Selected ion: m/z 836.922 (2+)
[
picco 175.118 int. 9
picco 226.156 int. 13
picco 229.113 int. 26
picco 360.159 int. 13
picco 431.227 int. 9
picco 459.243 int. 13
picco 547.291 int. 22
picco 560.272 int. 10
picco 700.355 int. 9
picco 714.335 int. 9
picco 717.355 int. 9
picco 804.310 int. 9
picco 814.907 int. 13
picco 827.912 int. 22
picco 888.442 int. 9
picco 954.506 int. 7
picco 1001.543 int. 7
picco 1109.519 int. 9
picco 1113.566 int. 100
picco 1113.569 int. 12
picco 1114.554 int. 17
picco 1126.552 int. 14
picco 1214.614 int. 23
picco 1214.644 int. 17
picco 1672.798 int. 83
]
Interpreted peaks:
175.118 → y1
226.156 → int(PK)
229.113 → b2
360.159 → b3
431.227 → a4
459.243 → b4
547.291 → y4
560.272 → b5
700.355 → b12²⁺
714.335 → y12-NH3²⁺
827.912 → precursor-H2O²⁺
888.442 → y7
1109.519 → b10-NH3
1113.569 → y9
1126.552 → b10
1214.614 → y10
Possible identities:
* DLMVTPKPEDC(+57.02)IVR - near certain, 99%
Share of listed intensity explained: 46%
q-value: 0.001

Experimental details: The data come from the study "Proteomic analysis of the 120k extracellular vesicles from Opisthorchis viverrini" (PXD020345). The analysed material came from Opisthorchis viverrini. Conditions of this sample: material: 120k extracellular vesicles from adult worm excretory/secretory products; medium: RPMI 1640 with 1% glucose; extract: intravesicular cargo proteins (sonication release); fraction: gel slice 1. Proteins were proteolysed with trypsin. Spectra were acquired on TripleTOF 6600.